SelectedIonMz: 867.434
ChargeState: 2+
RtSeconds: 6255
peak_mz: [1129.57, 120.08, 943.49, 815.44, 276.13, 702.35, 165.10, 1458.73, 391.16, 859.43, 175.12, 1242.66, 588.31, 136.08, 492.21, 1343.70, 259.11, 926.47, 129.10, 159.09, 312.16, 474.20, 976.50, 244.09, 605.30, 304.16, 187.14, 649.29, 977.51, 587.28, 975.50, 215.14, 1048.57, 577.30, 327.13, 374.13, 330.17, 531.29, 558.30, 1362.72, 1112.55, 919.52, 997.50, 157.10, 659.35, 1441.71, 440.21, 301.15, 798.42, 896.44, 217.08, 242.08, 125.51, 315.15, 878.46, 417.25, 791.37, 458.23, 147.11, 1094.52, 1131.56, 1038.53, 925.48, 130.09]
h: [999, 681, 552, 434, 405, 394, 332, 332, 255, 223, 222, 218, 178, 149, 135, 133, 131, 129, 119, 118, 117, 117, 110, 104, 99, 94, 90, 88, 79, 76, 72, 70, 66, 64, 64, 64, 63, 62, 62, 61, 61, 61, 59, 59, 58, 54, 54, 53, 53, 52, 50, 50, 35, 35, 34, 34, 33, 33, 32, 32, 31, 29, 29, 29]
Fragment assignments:
175.12 y1
304.16 y2
417.25 y3
531.29 y4
588.31 y5
702.35 y6
815.44 y7
943.49 y8
1129.57 y9
1242.66 y10
1343.70 y11
1458.73 y12
276.13 b2
391.16 b3
492.21 b4
605.30 b5
791.37 b6
798.42 y7-NH3
925.48 y8-H2O
926.47 y8-NH3
1112.55 y9-NH3
1441.71 y12-NH3
259.11 b2-NH3
374.13 b3-NH3
474.20 b4-H2O
587.28 b5-H2O
577.30 a5
187.14 internal TL-CO
215.14 internal TL
217.08 internal DT
244.09 internal QD
312.16 internal DTL-H2O
315.15 internal WQ
330.17 internal DTL
458.23 internal QDTL
120.08 imm F
159.09 imm W
Peptide matches: {"FQDTLWQLNGNLER": 0.99}
Monoisotopic mass: 1732.8533 Da; Intensity explained: 76%; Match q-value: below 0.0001; Source protein: Bifunctional lysine-specific demethylase and histidyl-hydroxylase (NEMVEDRAFT_v1g230798, A7SRW5); Taxon: Nematostella vectensis; Neutral mass: 1732.853 Da; Order taken from the database: F1-Q2

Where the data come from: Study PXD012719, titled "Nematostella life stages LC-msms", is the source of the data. This one is from Nematostella vectensis. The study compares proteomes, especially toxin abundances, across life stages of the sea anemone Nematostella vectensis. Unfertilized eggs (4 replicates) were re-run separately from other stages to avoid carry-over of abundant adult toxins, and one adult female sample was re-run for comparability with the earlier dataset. The digest was prepared with trypsin. The mass spectrometer used was Q Exactive, with HCD as the fragmentation method.